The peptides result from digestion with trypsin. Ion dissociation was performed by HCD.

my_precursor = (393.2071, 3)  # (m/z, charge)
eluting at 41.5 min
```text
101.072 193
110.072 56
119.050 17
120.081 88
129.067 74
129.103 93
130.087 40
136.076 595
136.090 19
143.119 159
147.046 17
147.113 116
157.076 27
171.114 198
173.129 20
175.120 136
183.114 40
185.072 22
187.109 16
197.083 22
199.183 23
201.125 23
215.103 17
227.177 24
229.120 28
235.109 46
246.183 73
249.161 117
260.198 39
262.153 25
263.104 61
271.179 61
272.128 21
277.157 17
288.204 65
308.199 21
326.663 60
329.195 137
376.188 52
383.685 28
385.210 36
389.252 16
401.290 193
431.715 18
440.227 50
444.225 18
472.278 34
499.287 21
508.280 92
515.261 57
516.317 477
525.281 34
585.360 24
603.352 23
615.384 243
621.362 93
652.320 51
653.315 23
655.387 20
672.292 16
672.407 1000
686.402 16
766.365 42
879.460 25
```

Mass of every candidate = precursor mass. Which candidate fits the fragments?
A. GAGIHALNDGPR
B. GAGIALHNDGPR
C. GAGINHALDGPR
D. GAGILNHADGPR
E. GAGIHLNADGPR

Answer: D
Match counts for b and y ions: 7 for A, 7 for B, 7 for C, 11 for D and 8 for E.

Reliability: 99%
Labelled peaks: 101.072 a2, 329.195 y3, 175.120 y1, 129.067 b2, 326.663 y6 2+, 515.261 y5, 110.072 H immonium, 652.320 y6, 440.227 y8 2+, 766.365 y7, 525.281 y10 2+, 383.685 y7 2+, 444.225 y4, 431.715 y8-NH3 2+